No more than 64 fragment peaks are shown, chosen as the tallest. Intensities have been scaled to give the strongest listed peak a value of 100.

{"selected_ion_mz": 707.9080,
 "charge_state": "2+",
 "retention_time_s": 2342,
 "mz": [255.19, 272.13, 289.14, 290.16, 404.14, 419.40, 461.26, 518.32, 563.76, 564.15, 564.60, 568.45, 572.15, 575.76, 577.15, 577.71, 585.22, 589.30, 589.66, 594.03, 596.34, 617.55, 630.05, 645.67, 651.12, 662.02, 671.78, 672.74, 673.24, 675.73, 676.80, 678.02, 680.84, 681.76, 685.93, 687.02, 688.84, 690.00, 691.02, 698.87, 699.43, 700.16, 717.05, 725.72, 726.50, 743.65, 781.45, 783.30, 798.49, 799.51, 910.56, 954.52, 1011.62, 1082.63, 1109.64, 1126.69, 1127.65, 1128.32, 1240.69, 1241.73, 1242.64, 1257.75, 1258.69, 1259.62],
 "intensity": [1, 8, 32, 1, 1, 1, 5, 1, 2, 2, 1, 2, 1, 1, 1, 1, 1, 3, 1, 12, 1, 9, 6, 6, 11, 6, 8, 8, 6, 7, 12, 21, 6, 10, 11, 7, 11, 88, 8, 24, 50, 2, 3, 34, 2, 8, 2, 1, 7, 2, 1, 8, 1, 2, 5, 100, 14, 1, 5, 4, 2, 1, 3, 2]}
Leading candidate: [TMTpro]-RGVPPVTDNR
Match confidence: very strong
Modified residues: a TMTpro tag on the N-terminus
Elemental formula: C54[13C]7H104N18[15N]2O18
Bonds covered: 5 of 9
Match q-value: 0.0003
Source protein: cAMP-binding proteins-catabolite gene activator and regulatory subunit of cAMP-dependent protein kinase (KY5_2744, A0A291Q809)
Position in protein: 345-354
Ion assignments:
272.13  y2-NH3
289.14  y2
461.26  b1
589.30  a3
617.55  b3
698.87  precursor-H2O^2
798.49  y7
799.51  y7 iso1
954.52  y9
1011.62  b7
1109.64  b8-NH3
1126.69  b8
1127.65  b8 iso1
1240.69  b9
1241.73  b9 iso1

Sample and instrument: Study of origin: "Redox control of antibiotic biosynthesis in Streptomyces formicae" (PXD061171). Organism of origin: Streptomyces formicae. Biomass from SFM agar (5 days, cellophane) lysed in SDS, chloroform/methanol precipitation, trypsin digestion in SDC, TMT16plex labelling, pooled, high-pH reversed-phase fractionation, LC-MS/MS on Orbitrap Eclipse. Sample conditions: material: whole-cell biomass; medium: SFM agar; time: 5 days growth. The digesting enzyme was trypsin. Spectra from Orbitrap Eclipse, fragmentation method CID. The fragment scans are low resolution (about ±0.5 m/z).